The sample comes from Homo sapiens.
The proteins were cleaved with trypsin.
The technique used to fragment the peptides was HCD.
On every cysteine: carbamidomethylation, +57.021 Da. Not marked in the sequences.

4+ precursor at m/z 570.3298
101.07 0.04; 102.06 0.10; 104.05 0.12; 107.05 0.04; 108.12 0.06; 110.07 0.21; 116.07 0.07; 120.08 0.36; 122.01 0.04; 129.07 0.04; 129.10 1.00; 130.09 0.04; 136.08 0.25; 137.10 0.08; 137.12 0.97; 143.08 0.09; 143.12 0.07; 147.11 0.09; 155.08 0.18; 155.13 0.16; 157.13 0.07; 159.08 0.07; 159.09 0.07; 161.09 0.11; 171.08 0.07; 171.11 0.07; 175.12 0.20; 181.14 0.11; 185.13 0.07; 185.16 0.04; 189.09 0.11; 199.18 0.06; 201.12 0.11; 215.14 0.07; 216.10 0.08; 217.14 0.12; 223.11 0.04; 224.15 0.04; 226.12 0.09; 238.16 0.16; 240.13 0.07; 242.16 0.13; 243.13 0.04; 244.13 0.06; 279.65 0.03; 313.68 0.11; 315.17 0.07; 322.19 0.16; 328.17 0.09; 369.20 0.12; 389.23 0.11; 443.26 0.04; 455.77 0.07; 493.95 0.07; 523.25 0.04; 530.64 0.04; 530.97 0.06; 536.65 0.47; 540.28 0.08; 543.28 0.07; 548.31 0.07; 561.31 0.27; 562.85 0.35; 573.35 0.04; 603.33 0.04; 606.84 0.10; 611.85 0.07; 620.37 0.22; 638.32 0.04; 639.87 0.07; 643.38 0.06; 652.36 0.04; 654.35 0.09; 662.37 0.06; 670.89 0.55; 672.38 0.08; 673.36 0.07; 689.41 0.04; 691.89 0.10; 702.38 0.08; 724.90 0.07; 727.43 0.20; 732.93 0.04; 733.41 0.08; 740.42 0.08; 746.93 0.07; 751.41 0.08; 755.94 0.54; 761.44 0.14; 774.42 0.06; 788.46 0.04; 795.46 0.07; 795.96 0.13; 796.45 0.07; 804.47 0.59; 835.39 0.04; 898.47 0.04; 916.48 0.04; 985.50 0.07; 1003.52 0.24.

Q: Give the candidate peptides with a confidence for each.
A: KGEKDIPGLTDTTVPRRLGPK
Probability: 0.99

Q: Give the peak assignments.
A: y1 at 147.11, y10++ at 562.85, y11++ at 620.37, y12++ at 670.89, y13++ at 727.43, y14++ at 755.94, y15++ at 804.47, y15+++ at 536.65, b3 at 315.17, b4 at 443.26, b5++ at 279.65, y1-H2O at 129.10, y1-NH3 at 130.09, y11-NH3++ at 611.85, y12-NH3++ at 662.37, y14-H2O++ at 746.93, y15-H2O++ at 795.46, y15-NH3++ at 795.96, b5-H2O at 540.28, Imm-E at 102.06

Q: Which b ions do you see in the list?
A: b3, b4 and b5.